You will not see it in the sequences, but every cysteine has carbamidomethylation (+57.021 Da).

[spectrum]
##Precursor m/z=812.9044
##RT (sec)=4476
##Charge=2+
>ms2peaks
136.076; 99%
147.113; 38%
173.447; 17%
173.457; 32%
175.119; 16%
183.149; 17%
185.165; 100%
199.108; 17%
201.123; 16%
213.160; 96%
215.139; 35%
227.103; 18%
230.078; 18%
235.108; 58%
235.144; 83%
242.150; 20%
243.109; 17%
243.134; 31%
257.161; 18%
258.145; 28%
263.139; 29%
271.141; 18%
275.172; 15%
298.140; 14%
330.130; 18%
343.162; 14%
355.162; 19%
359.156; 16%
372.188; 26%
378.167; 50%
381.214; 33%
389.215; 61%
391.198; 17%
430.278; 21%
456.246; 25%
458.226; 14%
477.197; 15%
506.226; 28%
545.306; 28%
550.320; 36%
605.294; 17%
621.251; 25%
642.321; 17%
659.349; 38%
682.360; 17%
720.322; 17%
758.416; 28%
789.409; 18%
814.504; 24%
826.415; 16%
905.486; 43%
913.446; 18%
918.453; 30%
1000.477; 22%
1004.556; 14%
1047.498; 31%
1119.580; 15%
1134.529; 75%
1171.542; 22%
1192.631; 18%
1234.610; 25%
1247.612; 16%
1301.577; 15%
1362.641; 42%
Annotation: 147.113 y(1) +K | 275.172 y(2) +Q | 389.215 y(3) +N | 545.306 y(5) +GV | 659.349 y(6) +N | 758.416 y(7) +V | 905.486 y(8) +F | 1004.556 y(9) +V | 1119.580 y(10) +D | 1234.610 y(11) +D | 391.198 b(3) +DFK | 506.226 b(4) +D | 621.251 b(5) +D | 720.322 b(6) +V | 257.161 y(2)-H2O | 258.145 y(2)-NH3 | 372.188 y(3)-NH3 | 642.321 y(6)-NH3 | 235.108 a(2) | 271.141 int VNG | 330.130 int DDV | 359.156 int KDD | 458.226 int KDDV | 477.197 int DDVF
Proposed peptides:
* DFKDDVFVNGVNQK (near certain)
Modifications: none; Mass error: +3.1 ppm; Bond coverage: 10 of 13; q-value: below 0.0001; Protein match: TonB-dependent receptor plug domain protein (HMPREF0397_0113, D5RA78); Organism: Fusobacterium nucleatum; Precursor neutral mass: 1623.794 Da
Likely interfering peptide: IVIEGNSSGSMGIYAK, charge 2, m/z 813.41; its peaks: 213.160 b(2) | 381.214 y(3) | 682.360 y(6) | 826.415 y(8) | 913.446 y(9) | 1000.477 y(10) | 1171.542 y(12)

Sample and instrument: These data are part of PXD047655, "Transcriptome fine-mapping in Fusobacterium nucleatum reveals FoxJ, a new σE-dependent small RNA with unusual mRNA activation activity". The material is from Fusobacterium nucleatum subsp. nucleatum ATCC 23726. Conditions of this sample: strain: ATCC 23726; material: cells; genome: NZ_CP028109.1. Protein digestion was performed with trypsin. The fragmentation method was HCD, and the measurements were made on Orbitrap Fusion.